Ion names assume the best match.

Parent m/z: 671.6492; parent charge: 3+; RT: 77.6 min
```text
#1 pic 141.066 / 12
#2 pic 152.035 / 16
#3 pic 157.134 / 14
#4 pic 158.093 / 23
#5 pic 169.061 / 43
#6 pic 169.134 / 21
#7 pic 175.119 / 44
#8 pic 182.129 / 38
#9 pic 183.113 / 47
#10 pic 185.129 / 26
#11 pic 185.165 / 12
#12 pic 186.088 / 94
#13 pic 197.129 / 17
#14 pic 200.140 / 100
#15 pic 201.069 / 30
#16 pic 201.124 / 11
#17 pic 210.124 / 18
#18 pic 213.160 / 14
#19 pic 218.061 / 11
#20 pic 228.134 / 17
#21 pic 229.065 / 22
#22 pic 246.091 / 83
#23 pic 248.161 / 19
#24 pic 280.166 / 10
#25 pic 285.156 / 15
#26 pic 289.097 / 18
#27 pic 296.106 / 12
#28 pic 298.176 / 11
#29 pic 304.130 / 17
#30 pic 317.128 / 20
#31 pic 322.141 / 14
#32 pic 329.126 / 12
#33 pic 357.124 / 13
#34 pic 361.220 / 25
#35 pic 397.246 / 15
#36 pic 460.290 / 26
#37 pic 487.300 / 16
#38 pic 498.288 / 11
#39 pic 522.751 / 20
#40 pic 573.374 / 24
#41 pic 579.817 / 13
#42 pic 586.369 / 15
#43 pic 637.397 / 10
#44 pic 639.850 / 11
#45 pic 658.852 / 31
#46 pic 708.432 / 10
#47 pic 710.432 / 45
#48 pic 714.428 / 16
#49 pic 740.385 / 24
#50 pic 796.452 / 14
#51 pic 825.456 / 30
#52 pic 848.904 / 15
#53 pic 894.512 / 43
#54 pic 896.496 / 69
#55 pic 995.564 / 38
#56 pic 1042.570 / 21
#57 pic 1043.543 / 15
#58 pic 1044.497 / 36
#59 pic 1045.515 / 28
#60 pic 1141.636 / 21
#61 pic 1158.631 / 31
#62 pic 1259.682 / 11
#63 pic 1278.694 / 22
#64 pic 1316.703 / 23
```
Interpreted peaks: 246.091 (b2) | 896.496 (y8) | 710.432 (y6) | 175.119 (y1) | 995.564 (y9) | 658.852 (y12++) | 1158.631 (y10) | 825.456 (y7) | 460.290 (y4) | 361.220 (y3) | 573.374 (y5) | 740.385 (y13++) | 1316.703 (y12) | 158.093 (y1-NH3) | 229.065 (b2-NH3) | 317.128 (b3) | 289.097 (internal AGC[Carbamidomethyl]) | 304.130 (internal YGT-H2O) | 848.904 (y15++) | 322.141 (internal YGT) | 357.124 (b4-NH3) | 579.817 (y10++) | 498.288 (y9++) | 1259.682 (y11)
Match: MNAGC[Carbamidomethyl]YGTYVADHLVSVR - almost certain
Mods: carbamidomethylation on C5
Elemental formula: C86H133N25O27S2
Monoisotopic mass: 2011.9244 Da
Precursor mass error: +0.7 ppm
Share of listed intensity explained: 42%
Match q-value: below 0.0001
Precursor neutral mass: 2011.926 Da
Stretches of unproven order: M1-N2, G4-C5, S16-V17

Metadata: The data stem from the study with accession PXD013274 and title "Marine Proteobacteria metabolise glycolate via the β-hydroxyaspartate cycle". Sample origin: Paracoccus denitrificans PD1222. Conditions of this sample: strain: PD1222; material: cells; time: mid-exponential phase; extract: SDS lysate, tryptic peptides (SP3). Protease for the digest: trypsin. Recorded on Q Exactive.